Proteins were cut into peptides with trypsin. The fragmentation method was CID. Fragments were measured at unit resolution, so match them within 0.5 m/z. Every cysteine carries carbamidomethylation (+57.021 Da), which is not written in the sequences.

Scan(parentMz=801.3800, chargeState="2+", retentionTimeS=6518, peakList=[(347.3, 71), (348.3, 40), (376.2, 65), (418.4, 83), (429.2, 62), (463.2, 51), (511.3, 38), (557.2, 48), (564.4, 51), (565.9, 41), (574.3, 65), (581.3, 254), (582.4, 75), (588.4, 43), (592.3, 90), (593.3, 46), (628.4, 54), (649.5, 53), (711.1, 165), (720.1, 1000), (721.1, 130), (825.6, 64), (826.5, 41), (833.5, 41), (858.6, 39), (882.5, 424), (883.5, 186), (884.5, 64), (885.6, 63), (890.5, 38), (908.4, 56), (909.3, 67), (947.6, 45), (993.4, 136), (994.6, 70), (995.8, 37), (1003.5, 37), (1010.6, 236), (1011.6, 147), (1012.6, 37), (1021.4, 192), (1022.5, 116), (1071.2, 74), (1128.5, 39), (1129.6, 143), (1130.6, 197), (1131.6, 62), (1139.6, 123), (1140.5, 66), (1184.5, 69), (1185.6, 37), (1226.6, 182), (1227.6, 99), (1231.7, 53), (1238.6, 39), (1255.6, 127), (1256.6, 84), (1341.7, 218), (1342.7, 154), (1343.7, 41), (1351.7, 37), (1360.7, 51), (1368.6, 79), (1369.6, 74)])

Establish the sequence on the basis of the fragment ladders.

The precursor at m/z 801.3800, charge 2+, has a neutral mass of 1600.745 Da.

In the y series, reading runs from the C-terminus and begins at water plus a proton (19.018):
y 347.3: +328.3 = a stretch of undetermined residues
y 418.4: +71.1 = A
y 581.3: +162.9 = Y
y 825.6: +244.3 = a gap that may be D + E, or F + P, or L/I + M, or M(+15.99) + P (this step gives no order)
y 882.5: +56.9 = G
y 1010.6: +128.1 = K/Q
y 1139.6: +129.0 = E
y 1226.6: +87.0 = S
y 1341.7: +115.1 = D
The last y ion falls 260.1 short of MH+, which corresponds to a gap that may be E + M, or F + L/I, or L/I + M(+15.99), or P + Y (this step gives no order)

b-ion ladder, read starting at the N-terminus, from a single proton (1.007):
b 376.2: +375.2 = a stretch of undetermined residues
b 463.2: +87.0 = S
b 592.3: +129.1 = E
b 908.4: +316.1 = a gap that may be C(+57.02) + R (this step gives no order)
b 1021.4: +113.0 = L/I
b 1184.5: +163.1 = Y
b 1255.6: +71.1 = A
b 1368.6: +113.0 = L/I
Delta (MH+ - H2O - last b): 215.1 = a gap that may be K/Q + S, or N + T (this step gives no order)

b 908.4 plus y 825.6 differs from the neutral mass plus two protons by 131.2 = M

Partial sequence: [gap 260.1]DSE(K/Q)GMLYAL[gap 215.1]. Each L may be isoleucine.

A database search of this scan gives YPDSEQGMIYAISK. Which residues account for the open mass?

YP weighs 260.116, for the gap of 260.1.
SK weighs 215.127, for the gap of 215.1.
Calculated mass 1600.744 Da; observed 1600.745 Da.

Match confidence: almost certain, 99%
Ions assigned: 347.3: y3, 376.2: b3, 418.4: y4, 463.2: b4, 574.3: b5-H2O, 581.3: y5, 582.4: y5 iso1, 592.3: b5, 593.3: b5 iso1, 720.1: y13++ or b6, 825.6: y7, 826.5: y7 iso1, 882.5: y8, 883.5: y8 iso1, 890.5: b8-H2O, 908.4: b8, 1003.5: b9-H2O, 1010.6: y9, 1011.6: y9 iso1, 1021.4: b9, 1022.5: b9 iso1, 1139.6: y10, 1140.5: y10 iso1, 1184.5: b10, 1185.6: b10 iso1, 1226.6: y11, 1227.6: y11 iso1, 1238.6: b11-NH3, 1255.6: b11, 1256.6: b11 iso1, 1341.7: y12, 1342.7: y12 iso1, 1351.7: b12-NH3, 1368.6: b12, 1369.6: b12 iso1